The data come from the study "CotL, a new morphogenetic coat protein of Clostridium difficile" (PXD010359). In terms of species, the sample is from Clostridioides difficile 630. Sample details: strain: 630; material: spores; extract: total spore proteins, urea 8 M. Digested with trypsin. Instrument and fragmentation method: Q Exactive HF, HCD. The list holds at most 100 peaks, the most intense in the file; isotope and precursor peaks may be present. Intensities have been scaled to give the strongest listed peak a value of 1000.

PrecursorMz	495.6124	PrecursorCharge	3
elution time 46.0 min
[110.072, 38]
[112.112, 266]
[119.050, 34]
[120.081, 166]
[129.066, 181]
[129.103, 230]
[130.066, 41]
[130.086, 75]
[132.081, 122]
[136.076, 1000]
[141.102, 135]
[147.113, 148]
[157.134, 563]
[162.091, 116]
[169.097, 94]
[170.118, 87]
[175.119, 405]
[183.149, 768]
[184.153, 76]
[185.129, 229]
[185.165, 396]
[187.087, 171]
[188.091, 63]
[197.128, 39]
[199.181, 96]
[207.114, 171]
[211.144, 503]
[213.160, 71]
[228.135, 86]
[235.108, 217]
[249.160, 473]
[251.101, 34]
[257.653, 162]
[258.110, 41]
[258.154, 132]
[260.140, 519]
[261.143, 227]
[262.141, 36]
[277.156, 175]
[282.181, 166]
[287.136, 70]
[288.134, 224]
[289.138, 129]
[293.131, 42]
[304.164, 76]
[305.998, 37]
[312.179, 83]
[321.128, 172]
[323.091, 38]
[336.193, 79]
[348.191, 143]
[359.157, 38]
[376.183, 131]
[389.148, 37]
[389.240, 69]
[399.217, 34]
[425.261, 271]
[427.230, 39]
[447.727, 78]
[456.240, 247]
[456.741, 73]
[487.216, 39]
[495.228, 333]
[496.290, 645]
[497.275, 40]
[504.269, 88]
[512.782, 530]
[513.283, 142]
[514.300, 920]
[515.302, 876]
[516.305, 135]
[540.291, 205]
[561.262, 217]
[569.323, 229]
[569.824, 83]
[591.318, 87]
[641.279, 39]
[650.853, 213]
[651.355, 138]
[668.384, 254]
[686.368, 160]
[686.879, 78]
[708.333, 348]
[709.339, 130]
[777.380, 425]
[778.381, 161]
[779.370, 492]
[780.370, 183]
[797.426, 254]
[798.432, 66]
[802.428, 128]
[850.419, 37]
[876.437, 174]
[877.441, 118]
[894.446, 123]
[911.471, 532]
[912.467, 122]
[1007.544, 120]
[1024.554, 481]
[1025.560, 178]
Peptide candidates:
* LAYILNEKDLHR (confidence 99%)
PTMs: none; Molecular formula: C67H109N19O19; Calculated mass: 1483.8147 Da; Error: +0.4 ppm; Share of listed intensity explained: 35%; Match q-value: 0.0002; Species: Clostridioides difficile; Observed mass: 1483.815 Da
What each peak is:
| m/z | ion |
|---|---|
| 175.119 | y1 |
| 312.179 | y2 |
| 425.261 | y3 |
| 540.291 | y4 |
| 668.384 | y5 |
| 797.426 | y6 |
| 399.217 | y6²⁺ |
| 911.471 | y7 |
| 456.240 | y7²⁺ |
| 1024.554 | y8 |
| 512.782 | y8²⁺ |
| 569.323 | y9²⁺ |
| 650.853 | y10²⁺ |
| 686.368 | y11²⁺ |
| 185.129 | b2 |
| 348.191 | b3 |
| 894.446 | y7-NH3 |
| 447.727 | y7-NH3²⁺ |
| 504.269 | y8-NH3²⁺ |
| 157.134 | a2 |
| 487.216 | int(NEKD) |
| 110.072 | imm(H) |
| 136.076 | imm(Y) |
| 456.741 | y7²⁺ isotope |
| 513.283 | y8²⁺ isotope |
| 569.824 | y9²⁺ isotope |
| 651.355 | y10²⁺ isotope |
| 798.432 | y6 isotope |
| 912.467 | y7 isotope |
| 1025.560 | y8 isotope |